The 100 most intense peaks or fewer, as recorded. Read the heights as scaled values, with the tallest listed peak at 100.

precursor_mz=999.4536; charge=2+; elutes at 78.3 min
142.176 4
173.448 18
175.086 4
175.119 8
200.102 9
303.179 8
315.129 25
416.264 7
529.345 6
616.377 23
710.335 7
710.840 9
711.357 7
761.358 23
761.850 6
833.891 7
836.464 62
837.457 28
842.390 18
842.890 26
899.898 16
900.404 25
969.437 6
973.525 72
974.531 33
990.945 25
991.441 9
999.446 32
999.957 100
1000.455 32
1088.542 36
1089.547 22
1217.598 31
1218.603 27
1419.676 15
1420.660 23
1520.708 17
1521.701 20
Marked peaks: 175.119 [y1]; 303.179 [y2]; 416.264 [y3]; 529.345 [y4]; 616.377 [y5]; 836.464 [y7]; 973.525 [y8]; 1088.542 [y9]; 1217.598 [y10]; 1419.676 [y11]; 710.335 [y11++]; 1520.708 [y12]; 842.390 [y13++]; 899.898 [y14++]; 200.102 [b2]; 315.129 [b3]; 833.891 [y13-NH3++]; 990.945 [prec-NH3++]; 999.446 [prec++]; 710.840 [y11++ 13C]; 842.890 [y13++ 13C]; 900.404 [y14++ 13C]; 974.531 [y8 13C]; 991.441 [prec-NH3++ 13C]; 1089.547 [y9 13C]; 1218.603 [y10 13C]; 1521.701 [y12 13C]
Shortlist:
#1 AQDYTW(ox)EDHGYSLIQR	90%
Modifications: oxidation on W6
Elemental formula: C88H124N24O30
Bonds covered: 13 of 15
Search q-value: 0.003
Taxon: Homo sapiens
Measured neutral mass: 1996.893 Da
Order not fixed by the main ion series: A1-Q2, G10-Y11

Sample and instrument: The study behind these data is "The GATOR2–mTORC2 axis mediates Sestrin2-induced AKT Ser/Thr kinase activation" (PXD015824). Sample origin: Homo sapiens. The sample: strain: HepG2; material: cell lysate; extract: anti-Flag pull-down; time: 24 h after adenovirus. Enzyme: trypsin. Peptides were fragmented with HCD and the spectra were recorded on Orbitrap Fusion.